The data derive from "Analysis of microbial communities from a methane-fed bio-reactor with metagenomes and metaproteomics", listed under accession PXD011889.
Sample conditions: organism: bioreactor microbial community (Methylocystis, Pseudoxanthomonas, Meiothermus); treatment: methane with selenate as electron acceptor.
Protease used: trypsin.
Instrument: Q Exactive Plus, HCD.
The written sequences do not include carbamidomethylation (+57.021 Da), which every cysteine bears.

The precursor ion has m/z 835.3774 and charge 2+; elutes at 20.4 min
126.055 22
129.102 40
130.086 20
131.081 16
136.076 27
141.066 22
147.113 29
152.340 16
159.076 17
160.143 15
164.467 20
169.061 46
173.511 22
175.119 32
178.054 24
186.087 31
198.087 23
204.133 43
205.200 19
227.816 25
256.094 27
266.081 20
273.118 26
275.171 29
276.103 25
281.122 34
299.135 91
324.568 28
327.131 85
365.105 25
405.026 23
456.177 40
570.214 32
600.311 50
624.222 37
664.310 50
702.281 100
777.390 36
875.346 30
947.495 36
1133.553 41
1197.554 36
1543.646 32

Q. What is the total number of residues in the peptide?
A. Length: 16 residues.

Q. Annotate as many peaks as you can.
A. 147.113 [y1], 204.133 [y2], 275.171 [y3], 664.310 [y6], 777.390 [y7], 1197.554 [y11], 186.087 [b2], 273.118 [b3], 129.102 [y1-H2O], 130.086 [y1-NH3], 600.311 [y6-CH4SO], 947.495 [y9-CH4SO], 1133.553 [y11-CH4SO], 169.061 [b2-NH3], 256.094 [b3-NH3], 327.131 [b4-NH3], 456.177 [b5-NH3], 570.214 [b6-H2O], 875.346 [b9-H2O], 131.081 [int(SA-CO)], 141.066 [int(SA-H2O)], 159.076 [int(SA)], 276.103 [int(M(+15.99)Q)], 136.076 [Imm-Y]

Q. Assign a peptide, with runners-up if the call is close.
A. QGSAEDAAYIM(+15.99)QNAGK (almost certain, 99%)